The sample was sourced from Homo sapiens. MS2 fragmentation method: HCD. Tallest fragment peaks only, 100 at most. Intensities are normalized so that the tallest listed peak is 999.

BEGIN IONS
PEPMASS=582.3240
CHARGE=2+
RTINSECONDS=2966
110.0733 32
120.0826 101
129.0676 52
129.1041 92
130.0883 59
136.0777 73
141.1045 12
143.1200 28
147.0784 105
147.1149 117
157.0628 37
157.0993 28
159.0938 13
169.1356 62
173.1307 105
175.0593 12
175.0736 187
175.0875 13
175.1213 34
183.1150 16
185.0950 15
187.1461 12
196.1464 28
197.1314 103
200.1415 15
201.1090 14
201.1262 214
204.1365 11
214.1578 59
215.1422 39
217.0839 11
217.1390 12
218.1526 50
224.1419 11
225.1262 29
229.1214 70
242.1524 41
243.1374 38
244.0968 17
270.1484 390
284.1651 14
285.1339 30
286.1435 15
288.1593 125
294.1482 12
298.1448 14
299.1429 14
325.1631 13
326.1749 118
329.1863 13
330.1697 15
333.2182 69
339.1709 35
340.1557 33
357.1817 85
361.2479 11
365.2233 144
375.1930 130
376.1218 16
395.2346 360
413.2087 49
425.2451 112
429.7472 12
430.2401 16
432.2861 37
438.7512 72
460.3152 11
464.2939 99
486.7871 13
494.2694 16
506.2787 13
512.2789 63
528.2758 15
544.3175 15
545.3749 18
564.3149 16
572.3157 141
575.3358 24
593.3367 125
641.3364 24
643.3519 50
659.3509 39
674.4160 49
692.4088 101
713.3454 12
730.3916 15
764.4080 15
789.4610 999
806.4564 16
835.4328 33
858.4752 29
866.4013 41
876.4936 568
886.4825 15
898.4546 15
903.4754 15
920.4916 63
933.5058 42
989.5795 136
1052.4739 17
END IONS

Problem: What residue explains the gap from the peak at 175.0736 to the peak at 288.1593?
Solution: Gap: 113.0857 | Match: leucine or isoleucine (L/I) | Residue mass: 113.0841

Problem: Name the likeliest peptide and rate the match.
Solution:
#1 SSLSPVEVFAK - 0.99

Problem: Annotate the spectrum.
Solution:
789.4610,y7
876.4936,y8
270.1484,b3-H2O
395.2346,y7 2+
201.1262,y2-NH3
175.0736,b2
365.2233,y3
572.3157,internal PVEVF
989.5795,y9
375.1930,b4
593.3367,y5
288.1593,b3
326.1749,internal PVE
147.1149,y1
425.2451,internal PVEV
147.0784,a2
197.1314,internal PV
120.0826,F immonium
692.4088,y6
464.2939,y4
129.1041,y1-H2O
357.1817,b4-H2O
438.7512,y8 2+
229.1214,internal VE
169.1356,internal PV-CO
130.0883,y1-NH3
643.3519,internal PVEVFA
218.1526,y2
413.2087,internal SPVE
157.0628,b2-H2O
157.0993,internal SP-CO
430.2401,y8-NH3 2+
200.1415,y2-H2O
185.0950,internal SP
284.1651,internal SPV
429.7472,y8-H2O 2+

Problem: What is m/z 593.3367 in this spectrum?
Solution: What appears at m/z 593.3367 is y5, namely the last 5 residues (EVFAK), charge 1+.